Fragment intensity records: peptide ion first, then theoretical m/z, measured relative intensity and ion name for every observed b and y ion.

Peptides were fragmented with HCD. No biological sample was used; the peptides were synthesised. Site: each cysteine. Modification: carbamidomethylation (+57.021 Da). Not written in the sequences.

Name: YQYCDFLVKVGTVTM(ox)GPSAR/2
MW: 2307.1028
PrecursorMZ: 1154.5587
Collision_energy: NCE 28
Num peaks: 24
175.119 10 y1
292.129 23 b2
455.193 13 b3
487.262 10 y5
634.298 4 y6
730.250 30 b5
735.345 17 y7
789.937 15 y15^2
834.414 12 y8
877.319 16 b6
927.466 15 y17^2
935.461 12 y9
990.403 27 b7
992.483 100 y10
1008.998 40 y18^2
1089.471 39 b8
1091.551 65 y11
1217.566 6 b9
1219.646 77 y12
1316.634 53 b10
1318.715 37 y13
1431.799 14 y14
1474.703 4 b12
1578.867 11 y15

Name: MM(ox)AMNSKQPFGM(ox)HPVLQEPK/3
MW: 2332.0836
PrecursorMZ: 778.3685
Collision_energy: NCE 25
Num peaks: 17
244.166 84 y2
279.083 53 b2
350.120 30 b3
373.208 9 y3
481.161 12 b4
595.204 13 b5
698.358 59 y12^2
762.317 44 b13^2
810.331 10 b7
810.472 72 y7
826.435 15 y14^2
869.951 23 y15^2
926.972 51 y16^2
938.389 17 b8
992.493 21 y17^2
1028.011 79 y18^2
1045.470 100 b18^2

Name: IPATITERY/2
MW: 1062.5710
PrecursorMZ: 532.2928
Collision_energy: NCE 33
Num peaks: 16
182.081 3 y1
211.144 20 b2
282.181 6 b3
284.640 1 y4^2
338.182 9 y2
341.182 1 y5^2
383.229 7 b4
391.706 1 y6^2
441.756 1 b8^2
475.751 100 y8^2
496.313 1 b5
568.273 38 y4
681.357 22 y5
782.404 60 y6
853.441 62 y7
950.494 32 y8

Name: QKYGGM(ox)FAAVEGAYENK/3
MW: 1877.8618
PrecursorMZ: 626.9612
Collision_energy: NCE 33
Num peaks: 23
147.113 8 y1
257.161 1 b2
261.156 46 y2
341.155 8 b6^2
390.198 23 y3
405.685 7 y7^2
414.689 15 b7^2
450.208 18 b8^2
485.726 7 b9^2
534.267 2 b5
553.262 34 y4
624.299 18 y5
681.320 100 y6
810.363 94 y7
828.371 4 b7
899.408 6 b8
909.431 46 y8
970.445 15 b9
980.468 53 y9
1051.505 8 y10
1069.514 1 b10
1198.556 2 b11
1198.574 2 y11

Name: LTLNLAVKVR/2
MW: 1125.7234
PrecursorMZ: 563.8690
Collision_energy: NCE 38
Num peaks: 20
175.119 30 y1
215.139 48 b2
274.187 12 y2
286.698 3 y5^2
328.223 1 b3
343.240 8 y6^2
400.261 16 y7^2
402.282 21 y3
442.266 10 b4
456.803 14 y8^2
501.351 38 y4
507.327 11 y9^2
555.350 10 b5
572.388 100 y5
626.387 1 b6
685.472 51 y6
799.515 88 y7
912.599 54 y8
952.619 1 b9
1013.647 15 y9

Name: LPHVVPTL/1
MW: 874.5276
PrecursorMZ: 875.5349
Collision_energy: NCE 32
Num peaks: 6
211.144 9 b2
348.203 70 b3
429.271 15 y4
447.271 100 b4
546.340 83 b5
665.398 9 y6

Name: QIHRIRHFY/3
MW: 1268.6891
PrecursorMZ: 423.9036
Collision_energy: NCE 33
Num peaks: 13
182.081 35 y1
329.150 22 y2
402.751 13 b6^2
446.251 24 y6^2
466.208 6 y3
471.281 18 b7^2
514.780 100 y7^2
544.815 31 b8^2
571.323 38 y8^2
622.310 3 y4
648.394 6 b5
735.394 9 y5
804.495 5 b6

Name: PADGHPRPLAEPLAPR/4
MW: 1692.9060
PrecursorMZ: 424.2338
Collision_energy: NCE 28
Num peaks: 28
136.589 1 y2^2
169.097 6 b2
172.108 2 y3^2
175.119 14 y1
239.606 8 b5^2
272.172 25 y2
277.176 60 y5^2
284.124 3 b3
314.503 6 b9^3
338.182 16 b10^3
341.146 3 b4
343.209 58 y3
366.183 6 b7^2
381.196 26 b11^3
413.547 11 b12^3
456.293 41 y4
471.251 21 b9^2
478.204 14 b5
506.770 47 b10^2
507.272 27 b15^3
509.279 2 y14^3
532.958 3 y15^3
553.346 60 y5
571.291 100 b11^2
608.862 7 y11^2
619.817 6 b12^2
676.359 5 b13^2
731.358 3 b7

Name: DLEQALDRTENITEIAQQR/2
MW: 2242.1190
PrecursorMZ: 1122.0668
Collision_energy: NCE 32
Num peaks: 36
175.119 21 y1
229.118 7 b2
303.178 4 y2
358.161 6 b3
431.236 5 y3
486.219 4 b4
502.273 11 y4
557.257 8 b5
615.357 21 y5
643.305 2 b11^2
670.341 3 b6
699.847 2 b12^2
729.887 100 y12^2
744.400 5 y6
750.370 2 b13^2
787.400 4 y13^2
843.942 3 y14^2
845.448 12 y7
879.461 6 y15^2
941.469 6 b8
943.490 27 y16^2
958.532 6 y8
1008.011 3 y17^2
1042.516 4 b9
1064.553 73 y18^2
1072.575 17 y9
1171.559 10 b10
1201.617 6 y10
1285.602 6 b11
1302.665 13 y11
1398.686 6 b12
1499.734 3 b13
1628.776 13 b14
1741.860 7 b15
1812.897 5 b16
1940.956 2 b17

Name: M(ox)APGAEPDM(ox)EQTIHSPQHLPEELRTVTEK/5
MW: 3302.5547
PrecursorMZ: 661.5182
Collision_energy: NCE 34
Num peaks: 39
147.113 22 y1
219.080 56 b2
276.155 5 y2
316.133 5 b3
373.154 5 b4
377.203 9 y3
401.219 4 y10^3
423.756 17 y7^2
444.191 9 b5
476.271 9 y4
484.600 4 y12^3
488.277 4 y8^2
552.798 2 y9^2
559.637 8 y14^3
573.234 13 b6
577.319 3 y5
588.648 6 y15^3
601.325 100 y10^2
634.334 13 y16^3
657.867 15 y11^2
705.711 6 y18^3
726.396 13 y12^2
748.397 4 y19^3
791.412 9 y20^3
838.952 22 y14^2
840.423 8 y21^3
846.504 6 y7
878.766 4 y22^3
882.468 20 y15^2
911.117 13 y23^3
943.437 6 b25^3
950.997 14 y16^2
975.547 6 y8
1058.063 3 y18^2
1104.589 4 y9
1186.614 3 y20^2
1201.642 76 y10
1314.726 6 y11
1451.785 3 y12

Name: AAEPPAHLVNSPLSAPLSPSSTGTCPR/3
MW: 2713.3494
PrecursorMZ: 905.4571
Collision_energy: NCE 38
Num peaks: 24
143.081 13 b2
175.119 42 y1
272.124 13 b3
272.172 17 y2
337.666 17 b7^2
369.177 26 b4
394.208 14 b8^2
500.764 13 b10^2
537.267 15 b6
544.280 20 b11^2
590.271 11 y5
592.807 10 b12^2
674.326 27 b7
691.319 16 y6
778.351 15 y7
787.410 29 b8
865.383 28 y8
886.478 21 b9
962.436 100 y9
1000.521 20 b10
1049.468 56 y10
1087.553 36 b11
1162.552 15 y11
1259.605 76 y12

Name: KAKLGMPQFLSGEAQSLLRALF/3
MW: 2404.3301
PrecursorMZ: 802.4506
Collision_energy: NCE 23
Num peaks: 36
166.086 61 y1
200.139 6 b2
279.170 53 y2
350.207 12 y3
427.749 14 b8^2
441.318 6 b4
474.287 6 y8^2
501.284 45 b9^2
506.309 61 y4
557.826 80 b10^2
601.342 56 b11^2
619.393 54 y5
629.380 39 b6
629.852 16 b12^2
694.374 88 b13^2
702.896 7 y13^2
729.892 77 b14^2
732.477 38 y6
793.922 100 b15^2
819.509 81 y7
837.438 38 b16^2
840.459 7 y15^2
854.492 9 b8
888.986 31 y16^2
893.980 27 b17^2
947.567 57 y8
950.522 34 b18^2
1001.560 18 b9
1018.604 49 y9
1028.572 27 b19^2
1064.091 62 b20^2
1114.644 14 b10
1120.633 27 b21^2
1147.647 15 y10
1204.668 28 y11
1291.700 37 y12